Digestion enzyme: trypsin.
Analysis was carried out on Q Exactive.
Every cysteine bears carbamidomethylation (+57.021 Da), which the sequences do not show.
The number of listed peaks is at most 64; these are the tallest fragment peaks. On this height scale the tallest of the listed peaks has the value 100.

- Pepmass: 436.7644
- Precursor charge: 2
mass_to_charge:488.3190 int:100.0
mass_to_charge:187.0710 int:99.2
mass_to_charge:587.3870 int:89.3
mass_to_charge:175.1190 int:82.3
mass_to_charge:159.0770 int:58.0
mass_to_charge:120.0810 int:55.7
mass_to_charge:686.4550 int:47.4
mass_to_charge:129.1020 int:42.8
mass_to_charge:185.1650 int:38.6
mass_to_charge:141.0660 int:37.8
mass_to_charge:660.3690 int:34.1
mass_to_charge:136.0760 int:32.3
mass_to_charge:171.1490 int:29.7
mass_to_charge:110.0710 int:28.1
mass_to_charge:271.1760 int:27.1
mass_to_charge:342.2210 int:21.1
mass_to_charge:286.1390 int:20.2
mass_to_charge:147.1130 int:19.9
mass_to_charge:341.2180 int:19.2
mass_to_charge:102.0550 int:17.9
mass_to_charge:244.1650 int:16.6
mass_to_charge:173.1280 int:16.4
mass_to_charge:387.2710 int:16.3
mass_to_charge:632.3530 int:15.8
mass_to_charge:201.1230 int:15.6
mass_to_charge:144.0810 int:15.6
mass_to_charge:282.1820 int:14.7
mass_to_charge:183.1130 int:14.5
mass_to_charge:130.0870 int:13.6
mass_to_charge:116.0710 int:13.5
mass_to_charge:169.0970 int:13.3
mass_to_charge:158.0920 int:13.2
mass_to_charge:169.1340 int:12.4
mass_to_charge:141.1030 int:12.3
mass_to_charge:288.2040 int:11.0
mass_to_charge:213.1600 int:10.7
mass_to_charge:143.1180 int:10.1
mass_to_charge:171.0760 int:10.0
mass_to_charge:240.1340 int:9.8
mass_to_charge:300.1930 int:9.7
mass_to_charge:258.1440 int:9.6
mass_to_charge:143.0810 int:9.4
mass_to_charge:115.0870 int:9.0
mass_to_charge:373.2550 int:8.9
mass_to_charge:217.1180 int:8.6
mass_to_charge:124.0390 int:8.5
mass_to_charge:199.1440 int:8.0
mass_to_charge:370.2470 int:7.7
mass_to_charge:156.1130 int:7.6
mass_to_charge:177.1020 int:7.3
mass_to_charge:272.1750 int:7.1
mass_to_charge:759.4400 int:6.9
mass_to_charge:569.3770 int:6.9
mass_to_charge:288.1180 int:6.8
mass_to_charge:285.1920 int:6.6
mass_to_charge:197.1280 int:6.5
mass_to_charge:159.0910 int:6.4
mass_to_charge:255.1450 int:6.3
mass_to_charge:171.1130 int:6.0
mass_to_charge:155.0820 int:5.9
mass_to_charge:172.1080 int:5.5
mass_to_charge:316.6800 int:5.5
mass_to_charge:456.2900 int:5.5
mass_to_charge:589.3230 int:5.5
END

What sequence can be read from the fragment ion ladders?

Precursor m/z = 436.7644, charge = 2+, neutral mass = 871.514 Da.

y-ion series, C-terminus onward, starting at 19.018 (water plus a proton):
y1 175.1190: +156.1012 = R
y2 288.2040: +113.0850 = L/I
y3 387.2710: +99.0670 = V
y4 488.3190: +101.0480 = T
y5 587.3870: +99.0680 = V
y6 686.4550: +99.0680 = V
From the final y ion to the whole peptide (MH+): 186.07 = a gap, perhaps W, or A + D, or E + G

b series | from N-terminus | start H+ (1.007):
b? 187.0710: +186.0637 = a gap, perhaps W, or A + D, or E + G
b? 286.1390: +99.0680 = V

That gives [gap 186.0637]VVTVLR; these steps do not settle the rest. Mass does not tell L from I, so L stands for either.

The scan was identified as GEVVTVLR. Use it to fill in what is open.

- GE: calculated 186.064, observed 186.0637
Total: 871.513 Da calculated, 871.514 Da from the precursor.

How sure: 99%
Labelled peaks: 102.0550 is immonium E, 158.0920 is y1-NH3, 159.0770 is a2, 171.1490 is internal-VV-CO, 173.1280 is internal-VT-CO, 175.1190 is y1, 183.1130 is internal-VT-H2O, 185.1650 is internal-VL-CO, 187.0710 is b2, 199.1440 is internal-VV, 201.1230 is internal-VT, 213.1600 is internal-VL, 258.1440 is a3, 271.1760 is y2-NH3, 282.1820 is internal-VVT-H2O, 285.1920 is y5-H2O++, 286.1390 is b3, 288.2040 is y2, 300.1930 is internal-VVT, 370.2470 is y3-NH3, 387.2710 is y3, 488.3190 is y4, 569.3770 is y5-H2O, 587.3870 is y5, 686.4550 is y6